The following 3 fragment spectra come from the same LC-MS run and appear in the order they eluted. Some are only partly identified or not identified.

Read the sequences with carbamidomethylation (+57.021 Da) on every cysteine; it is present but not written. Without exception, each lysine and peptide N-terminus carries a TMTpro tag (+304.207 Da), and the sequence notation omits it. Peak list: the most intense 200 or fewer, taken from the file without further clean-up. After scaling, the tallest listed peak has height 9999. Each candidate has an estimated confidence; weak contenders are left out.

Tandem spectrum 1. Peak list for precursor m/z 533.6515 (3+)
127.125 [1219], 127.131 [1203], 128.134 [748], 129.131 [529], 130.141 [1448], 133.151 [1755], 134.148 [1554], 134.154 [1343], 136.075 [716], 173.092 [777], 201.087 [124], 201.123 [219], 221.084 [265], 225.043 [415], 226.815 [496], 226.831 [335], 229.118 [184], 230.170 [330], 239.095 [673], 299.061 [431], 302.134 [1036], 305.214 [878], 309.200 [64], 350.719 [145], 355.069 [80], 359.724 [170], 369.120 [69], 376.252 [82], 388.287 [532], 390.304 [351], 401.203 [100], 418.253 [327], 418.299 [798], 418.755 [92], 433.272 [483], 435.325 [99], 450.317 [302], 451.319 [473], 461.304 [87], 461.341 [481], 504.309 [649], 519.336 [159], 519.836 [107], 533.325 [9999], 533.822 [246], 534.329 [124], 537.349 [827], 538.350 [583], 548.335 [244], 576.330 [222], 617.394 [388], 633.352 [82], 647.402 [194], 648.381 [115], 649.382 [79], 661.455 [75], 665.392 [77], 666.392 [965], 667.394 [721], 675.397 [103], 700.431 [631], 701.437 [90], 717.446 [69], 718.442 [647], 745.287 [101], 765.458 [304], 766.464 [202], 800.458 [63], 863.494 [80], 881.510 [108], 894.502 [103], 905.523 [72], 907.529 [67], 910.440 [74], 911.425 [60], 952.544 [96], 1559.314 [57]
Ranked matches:
  QALTYAVN[Ammonia-loss]K - 70%
Precursor neutral mass: 1597.933 Da
Fragment matches: 127.125 reporter; 127.131 reporter; 128.134 reporter; 129.131 reporter; 130.141 reporter; 133.151 reporter; 134.148 reporter; 134.154 reporter; 136.075 imm Y; 305.214 intact tag; 359.724 y4(2+); 433.272 b1; 451.319 y1; 504.309 b2; 548.335 y2; 617.394 b3; 647.402 y3; 700.431 b4-H2O; 701.437 b4-H2O+i; 718.442 b4; 863.494 b5-H2O; 881.510 b5; 952.544 b6

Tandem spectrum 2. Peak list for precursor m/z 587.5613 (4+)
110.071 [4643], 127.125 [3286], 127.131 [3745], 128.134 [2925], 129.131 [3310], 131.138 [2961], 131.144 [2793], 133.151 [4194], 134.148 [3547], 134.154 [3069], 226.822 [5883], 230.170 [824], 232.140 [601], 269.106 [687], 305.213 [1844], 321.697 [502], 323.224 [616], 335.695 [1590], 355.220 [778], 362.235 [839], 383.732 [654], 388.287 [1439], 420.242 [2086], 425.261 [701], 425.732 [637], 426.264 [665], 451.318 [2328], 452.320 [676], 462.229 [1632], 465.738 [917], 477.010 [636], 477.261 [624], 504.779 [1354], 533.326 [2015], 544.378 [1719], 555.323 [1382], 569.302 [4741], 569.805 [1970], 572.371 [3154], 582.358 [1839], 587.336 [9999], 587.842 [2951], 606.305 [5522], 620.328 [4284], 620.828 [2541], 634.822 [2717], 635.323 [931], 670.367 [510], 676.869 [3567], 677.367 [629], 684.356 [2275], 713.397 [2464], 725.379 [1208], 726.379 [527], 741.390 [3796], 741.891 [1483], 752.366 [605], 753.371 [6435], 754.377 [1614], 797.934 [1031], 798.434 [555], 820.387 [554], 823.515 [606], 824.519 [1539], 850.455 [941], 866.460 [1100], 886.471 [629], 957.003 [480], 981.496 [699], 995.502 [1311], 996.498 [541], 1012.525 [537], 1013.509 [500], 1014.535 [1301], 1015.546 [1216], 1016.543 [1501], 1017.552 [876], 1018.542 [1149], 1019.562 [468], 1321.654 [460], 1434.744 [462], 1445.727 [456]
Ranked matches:
  N[Deamidated]GEFIEITEKDTEGR - 99%
Precursor neutral mass: 2346.216 Da
Fragment matches: 127.125 reporter; 127.131 reporter; 128.134 reporter; 129.131 reporter; 131.138 reporter; 131.144 reporter; 133.151 reporter; 134.148 reporter; 134.154 reporter; 232.140 y2; 305.213 intact tag; 420.242 b1; 462.229 y4; 477.261 b2; 606.305 b3; 620.328 y8(2+); 620.828 y8(2+)+i; 676.869 y9(2+); 677.367 y9(2+)+i; 725.379 a4; 726.379 a4+i; 741.390 y10(2+); 741.891 y10(2+)+i; 753.371 b4; 754.377 b4+i; 797.934 y11(2+); 798.434 y11(2+)+i; 866.460 b5; 995.502 b6; 996.498 b6+i; 1321.654 b9-NH3

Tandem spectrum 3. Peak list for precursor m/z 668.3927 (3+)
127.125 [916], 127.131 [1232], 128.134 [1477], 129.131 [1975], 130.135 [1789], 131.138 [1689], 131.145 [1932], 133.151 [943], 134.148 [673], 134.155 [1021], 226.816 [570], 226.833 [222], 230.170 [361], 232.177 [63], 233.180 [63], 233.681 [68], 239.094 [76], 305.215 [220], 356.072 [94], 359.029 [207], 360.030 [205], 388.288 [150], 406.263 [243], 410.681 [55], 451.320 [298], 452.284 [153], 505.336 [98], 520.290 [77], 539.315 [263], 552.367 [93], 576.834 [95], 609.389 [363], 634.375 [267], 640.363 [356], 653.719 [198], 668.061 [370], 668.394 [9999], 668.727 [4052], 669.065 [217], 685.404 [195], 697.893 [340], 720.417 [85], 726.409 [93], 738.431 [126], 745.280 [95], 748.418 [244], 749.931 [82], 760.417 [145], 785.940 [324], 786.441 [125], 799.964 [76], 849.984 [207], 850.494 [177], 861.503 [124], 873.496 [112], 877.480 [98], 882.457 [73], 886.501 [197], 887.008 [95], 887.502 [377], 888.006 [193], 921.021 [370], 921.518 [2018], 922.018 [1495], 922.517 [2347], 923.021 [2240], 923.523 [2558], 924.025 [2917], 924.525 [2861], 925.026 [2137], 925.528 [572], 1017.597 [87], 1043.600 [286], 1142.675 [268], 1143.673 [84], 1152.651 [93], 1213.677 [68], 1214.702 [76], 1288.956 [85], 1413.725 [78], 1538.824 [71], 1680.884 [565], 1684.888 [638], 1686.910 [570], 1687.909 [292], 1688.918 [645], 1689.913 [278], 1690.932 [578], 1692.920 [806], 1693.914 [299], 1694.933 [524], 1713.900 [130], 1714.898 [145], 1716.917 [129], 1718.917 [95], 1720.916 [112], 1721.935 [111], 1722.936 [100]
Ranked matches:
  TVENIVGLIEGTK and a sodium ion in place of a proton (+21.982 Da), position not fixed by the fragments - 90%
From protein: Peptidyl-prolyl cis-trans isomerase (ppiA, Q6MRB4); Precursor neutral mass: 2002.156 Da
Fragment matches: 127.125 reporter; 127.131 reporter; 128.134 reporter; 129.131 reporter; 130.135 reporter; 131.138 reporter; 131.145 reporter; 133.151 reporter; 134.148 reporter; 134.155 reporter; 305.215 intact tag; 406.263 b1; 451.320 y1; 505.336 b2; 552.367 y2; 609.389 y3; 634.375 b3; 668.394 precursor(3+); 668.727 precursor(3+)+i; 669.065 precursor(3+)+2i; 685.404 y10(2+); 748.418 b4; 749.931 y11(2+); 760.417 y4; 861.503 b5; 873.496 y5; 1017.597 b7; 1043.600 y7; 1142.675 y8; 1143.673 y8+i

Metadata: The digesting enzyme was trypsin. Data were collected on Orbitrap Fusion Lumos.